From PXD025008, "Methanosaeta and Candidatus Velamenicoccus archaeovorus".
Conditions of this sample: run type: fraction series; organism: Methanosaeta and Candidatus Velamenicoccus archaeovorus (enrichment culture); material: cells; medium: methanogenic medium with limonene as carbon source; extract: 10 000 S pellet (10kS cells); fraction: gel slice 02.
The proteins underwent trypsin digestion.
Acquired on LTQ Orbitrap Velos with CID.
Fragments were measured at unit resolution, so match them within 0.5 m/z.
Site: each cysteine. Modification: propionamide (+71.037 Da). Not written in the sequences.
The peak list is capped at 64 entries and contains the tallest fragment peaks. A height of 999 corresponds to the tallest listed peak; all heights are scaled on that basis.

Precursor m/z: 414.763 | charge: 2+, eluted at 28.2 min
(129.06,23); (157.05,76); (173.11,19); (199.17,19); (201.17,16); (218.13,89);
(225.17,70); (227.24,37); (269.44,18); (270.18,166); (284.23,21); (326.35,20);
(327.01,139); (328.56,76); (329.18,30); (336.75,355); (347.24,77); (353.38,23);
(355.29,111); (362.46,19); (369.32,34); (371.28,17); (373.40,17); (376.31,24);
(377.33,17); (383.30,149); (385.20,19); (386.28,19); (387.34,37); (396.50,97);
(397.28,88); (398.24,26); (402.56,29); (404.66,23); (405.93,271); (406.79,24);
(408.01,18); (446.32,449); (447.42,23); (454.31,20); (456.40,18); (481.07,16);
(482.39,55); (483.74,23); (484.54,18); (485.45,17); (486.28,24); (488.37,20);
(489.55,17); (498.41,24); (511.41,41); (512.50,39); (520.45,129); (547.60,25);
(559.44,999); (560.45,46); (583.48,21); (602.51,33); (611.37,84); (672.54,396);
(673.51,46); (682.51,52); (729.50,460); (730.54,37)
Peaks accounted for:
157.05 → b2
218.13 → y2
270.18 → b3
329.18 → y3-H2O
336.75 → y6 2+
347.24 → y3
355.29 → a4
383.30 → b4
405.93 → prec-H2O 2+
446.32 → y4
447.42 → y4 iso1
482.39 → b5
559.44 → y5
560.45 → y5 iso1
611.37 → b6
672.54 → y6
673.51 → y6 iso1
682.51 → b7
729.50 → y7
730.54 → y7 iso1
Proposed sequence: VGIIVEAK
Confidence in the match: confident
Next best: none
Chemical formula: C38H69N9O11; Explained intensity: 73%; Bond coverage: 7 of 7; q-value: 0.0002; Observed mass: 827.511 Da